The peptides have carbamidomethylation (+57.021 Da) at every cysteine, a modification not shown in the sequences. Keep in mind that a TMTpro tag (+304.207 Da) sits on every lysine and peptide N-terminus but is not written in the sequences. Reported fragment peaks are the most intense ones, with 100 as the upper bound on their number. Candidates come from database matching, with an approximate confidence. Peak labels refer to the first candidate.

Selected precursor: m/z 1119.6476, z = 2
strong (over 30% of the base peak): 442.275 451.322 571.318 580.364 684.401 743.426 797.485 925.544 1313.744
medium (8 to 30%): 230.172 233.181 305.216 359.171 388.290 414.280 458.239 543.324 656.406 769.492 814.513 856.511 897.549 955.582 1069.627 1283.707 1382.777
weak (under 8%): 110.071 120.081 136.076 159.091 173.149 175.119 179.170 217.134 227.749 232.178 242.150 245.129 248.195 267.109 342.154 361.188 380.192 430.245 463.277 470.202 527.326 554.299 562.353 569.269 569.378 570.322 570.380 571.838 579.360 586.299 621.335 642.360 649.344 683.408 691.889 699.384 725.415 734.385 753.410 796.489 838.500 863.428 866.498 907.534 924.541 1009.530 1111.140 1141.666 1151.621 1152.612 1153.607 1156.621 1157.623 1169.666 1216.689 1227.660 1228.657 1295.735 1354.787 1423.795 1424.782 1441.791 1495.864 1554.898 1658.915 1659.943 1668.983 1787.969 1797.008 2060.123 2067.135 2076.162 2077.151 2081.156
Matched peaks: 925.544 is b5; 684.401 is b3; 571.318 is b2; 797.485 is b4; 743.426 is y3; 442.275 is b1; 1313.744 is y8; 451.322 is y1; 580.364 is y2; 856.511 is y4; 414.280 is a1; 656.406 is a3; 305.216 is whole tag; 359.171 is int. PFN; 458.239 is int. PFNV; 769.492 is a4; 897.549 is a5; 543.324 is a2; 1283.707 is b8; 955.582 is y5; 1382.777 is b9; 1069.627 is y6; 1424.782 is y9-NH3; 1441.791 is y9; 1423.795 is y9-H2O; 1169.666 is b7; 1216.689 is y7; 110.071 is H immonium; 642.360 is b8++; 734.385 is int. PFNVLY; 1495.864 is b10; 1141.666 is a7; 1787.969 is b12; 691.889 is b9++; 1554.898 is y10; 1111.140 is parent-NH3++; 1295.735 is y8-H2O; 245.129 is int. PF; 907.534 is b5-H2O; 217.134 is int. PF-CO; 120.081 is F immonium; 242.150 is int. LQ; 1354.787 is a9; 1658.915 is b11; 562.353 is y2-H2O; 838.500 is y4-H2O; 1797.008 is y12; 361.188 is int. FNV; 725.415 is y3-H2O; 136.076 is Y immonium
Candidates:
1. HELLQPFNVLYEK - 0.99
Formula: C93[13C]14H166N20[15N]4O27 | Share of listed intensity explained: 82% | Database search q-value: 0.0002 | Protein: Proliferation-associated protein 2G4 (PA2G4, Q9UQ80) | Location: 299-311 | Taxon: Homo sapiens | Residues whose order the peaks leave open: none

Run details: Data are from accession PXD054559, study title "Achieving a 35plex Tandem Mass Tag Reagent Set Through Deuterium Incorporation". The sample is from Homo sapiens. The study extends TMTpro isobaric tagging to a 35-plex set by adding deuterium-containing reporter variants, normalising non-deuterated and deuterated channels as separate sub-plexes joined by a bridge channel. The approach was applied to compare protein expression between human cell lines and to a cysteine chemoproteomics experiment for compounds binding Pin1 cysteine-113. Protein cleavage by trypsin. Fragmentation was carried out by HCD.